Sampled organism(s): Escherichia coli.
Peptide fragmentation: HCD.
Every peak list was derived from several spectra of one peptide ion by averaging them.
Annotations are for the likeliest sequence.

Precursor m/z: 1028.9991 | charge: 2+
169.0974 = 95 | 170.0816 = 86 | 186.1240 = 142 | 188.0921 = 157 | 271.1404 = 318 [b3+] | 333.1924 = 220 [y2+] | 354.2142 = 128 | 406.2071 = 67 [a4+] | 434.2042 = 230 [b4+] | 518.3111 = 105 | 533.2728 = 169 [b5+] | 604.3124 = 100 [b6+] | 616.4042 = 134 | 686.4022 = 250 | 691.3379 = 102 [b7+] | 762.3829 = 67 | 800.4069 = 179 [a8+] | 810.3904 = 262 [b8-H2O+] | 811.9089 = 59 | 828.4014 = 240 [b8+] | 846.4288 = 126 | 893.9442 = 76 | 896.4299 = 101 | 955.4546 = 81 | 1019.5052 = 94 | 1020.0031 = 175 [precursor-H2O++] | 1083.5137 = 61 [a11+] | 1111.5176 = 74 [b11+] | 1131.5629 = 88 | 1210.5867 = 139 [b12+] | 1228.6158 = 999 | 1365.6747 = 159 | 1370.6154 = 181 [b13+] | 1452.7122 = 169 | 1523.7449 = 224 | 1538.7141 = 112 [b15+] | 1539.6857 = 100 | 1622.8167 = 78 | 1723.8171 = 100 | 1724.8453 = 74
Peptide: AAQYVASHPGEVC[Carbamidomethyl]PAK[Carboxymethyl]WK [99%]
Modified residues: carbamidomethylation on C13 and carboxymethylation on K16
Molecular formula: C92H137N25O27S
Share of listed intensity explained: 42%
Source protein: Alkyl hydroperoxide reductase C (ahpC, P0AE08)
Location: 154-171
Protein's organism: Escherichia coli